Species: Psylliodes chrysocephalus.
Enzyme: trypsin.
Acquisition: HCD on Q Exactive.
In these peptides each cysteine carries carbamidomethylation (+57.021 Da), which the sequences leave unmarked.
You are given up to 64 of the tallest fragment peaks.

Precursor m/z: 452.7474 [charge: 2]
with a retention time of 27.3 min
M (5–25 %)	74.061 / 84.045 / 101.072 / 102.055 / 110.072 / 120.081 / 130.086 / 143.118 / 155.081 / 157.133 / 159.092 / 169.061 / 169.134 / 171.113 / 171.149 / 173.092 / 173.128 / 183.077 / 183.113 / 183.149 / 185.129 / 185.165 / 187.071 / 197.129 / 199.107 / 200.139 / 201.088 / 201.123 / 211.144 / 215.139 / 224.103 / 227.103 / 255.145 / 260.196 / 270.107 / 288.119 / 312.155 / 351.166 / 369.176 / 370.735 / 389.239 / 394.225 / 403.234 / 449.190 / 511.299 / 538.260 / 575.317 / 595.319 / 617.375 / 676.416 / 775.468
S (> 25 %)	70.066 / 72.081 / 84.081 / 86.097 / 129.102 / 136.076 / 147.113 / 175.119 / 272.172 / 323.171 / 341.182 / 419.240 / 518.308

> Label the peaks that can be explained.
518.308 y4, 419.240 y3, 72.081 imm V, 70.066 imm P, 272.172 y2, 175.119 y1, 102.055 a1, 369.176 b4-H2O, 617.375 y5, 84.045 imm E-H2O, 120.081 imm F, 270.107 b3-H2O, 74.061 imm T, 255.145 y2-NH3, 187.071 b2, 169.061 b2-H2O, 288.119 b3

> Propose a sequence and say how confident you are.
- EGTVVFPR (confidence 0.99)

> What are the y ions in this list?
y1, y2, y3, y4 and y5.

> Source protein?
Nicotinate phosphoribosyltransferase (PSYICH_LOCUS2535, A0A9P0G5T0), residues 119 to 126.

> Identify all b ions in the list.
b2 and b3.